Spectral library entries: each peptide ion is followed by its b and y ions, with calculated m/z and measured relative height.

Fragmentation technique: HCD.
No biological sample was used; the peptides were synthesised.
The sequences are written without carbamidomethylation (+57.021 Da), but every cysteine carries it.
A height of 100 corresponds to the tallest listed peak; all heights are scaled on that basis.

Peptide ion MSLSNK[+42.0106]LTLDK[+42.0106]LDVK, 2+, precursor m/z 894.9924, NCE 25
147.113 13 y(1)+
219.080 9 b(2)+
246.181 18 y(2)+
332.164 6 b(3)+
361.208 24 y(3)+
419.196 8 b(4)+
474.292 15 y(4)+
533.239 10 b(5)+
628.877 4 y(10)++
644.398 18 y(5)+
685.898 7 y(11)++
703.344 21 b(6)+
729.414 13 y(12)++
759.425 41 y(6)+
785.956 20 y(13)++
816.428 13 b(7)+
829.472 5 y(14)++
872.509 36 y(7)+
917.476 5 b(8)+
973.556 100 y(8)+
1030.560 5 b(9)+
1086.641 83 y(9)+
1145.587 6 b(10)+
1256.746 25 y(10)+
1315.693 3 b(11)+
1370.789 23 y(11)+
1428.777 3 b(12)+
1457.821 25 y(12)+
1543.804 5 b(13)+
1570.905 2 y(13)+
1642.872 2 b(14)+

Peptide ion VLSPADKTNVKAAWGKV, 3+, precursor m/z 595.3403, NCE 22
213.160 43 b(2)+
300.192 29 b(3)+
742.915 71 y(14)++
786.431 100 y(15)++

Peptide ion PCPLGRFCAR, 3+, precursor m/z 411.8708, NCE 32
175.119 7 y(1)+
246.156 1 y(2)+
258.091 10 b(2)+
383.693 5 y(6)++
406.187 2 y(3)+
440.235 6 y(7)++
488.761 100 y(8)++
553.255 5 y(4)+
568.776 36 y(9)++

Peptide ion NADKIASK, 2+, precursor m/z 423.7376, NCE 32
147.113 72 y(1)+
186.087 31 b(2)+
234.145 67 y(2)+
301.114 25 b(3)+
305.182 92 y(3)+
331.198 21 y(6)++
366.716 91 y(7)++
418.266 73 y(4)+
542.293 16 b(5)+
546.361 43 y(5)+
613.330 16 b(6)+
661.388 100 y(6)+
732.425 72 y(7)+

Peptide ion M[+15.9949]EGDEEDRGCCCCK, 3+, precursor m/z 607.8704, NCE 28
147.113 2 y(1)+
277.085 12 b(2)+
307.143 3 y(2)+
334.107 1 b(3)+
449.134 2 b(4)+
500.683 6 y(7)++
558.196 16 y(8)++
622.717 22 y(9)++
627.205 3 y(4)+
687.239 18 y(10)++
744.752 14 y(11)++
773.263 100 y(12)++
837.784 24 y(13)++
844.257 2 y(6)+

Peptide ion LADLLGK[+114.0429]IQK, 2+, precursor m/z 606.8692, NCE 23
147.113 13 y(1)+
185.128 13 b(2)+
275.171 9 y(2)+
300.155 32 b(3)+
388.255 9 y(3)+
400.753 3 y(6)++
413.239 35 b(4)+
457.295 4 y(7)++
514.809 34 y(8)++
526.324 33 b(5)+
550.327 16 y(9)++
583.345 4 b(6)+
630.393 8 y(4)+
687.415 100 y(5)+
800.499 41 y(6)+
825.483 7 b(7)+
913.583 11 y(7)+
938.567 9 b(8)+
1028.610 22 y(8)+
1066.625 14 b(9)+
1099.647 3 y(9)+

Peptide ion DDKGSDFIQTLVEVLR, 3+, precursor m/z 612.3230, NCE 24
175.119 10 y(1)+
288.203 5 y(2)+
308.195 5 y(5)++
364.737 2 y(6)++
383.156 3 b(7)++
387.271 11 y(3)+
415.261 4 y(7)++
439.698 9 b(8)++
479.290 8 y(8)++
503.210 2 b(5)+
503.727 11 b(9)++
516.314 43 y(4)+
554.251 24 b(10)++
610.793 7 b(11)++
615.382 100 y(5)+
618.237 6 b(6)+
660.328 3 b(12)++
724.849 3 b(13)++
728.466 25 y(6)+
765.305 42 b(7)+
774.383 1 b(14)++
829.514 40 y(7)+
878.389 24 b(8)+
957.573 16 y(8)+
1006.448 7 b(9)+
1107.495 8 b(10)+
1220.579 3 b(11)+

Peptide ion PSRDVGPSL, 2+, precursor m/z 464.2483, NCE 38
132.102 14 y(1)+
185.092 7 b(2)+
219.134 4 y(2)+
228.614 9 b(4)++
278.148 1 b(5)++
306.659 5 b(6)++
316.187 7 y(3)+
341.193 8 b(3)+
355.185 5 b(7)++
373.208 2 y(4)+
398.701 1 b(8)++
456.220 30 b(4)+
555.289 9 b(5)+
612.310 100 b(6)+
709.363 1 b(7)+
743.405 2 y(7)+
796.395 7 b(8)+
830.437 14 y(8)+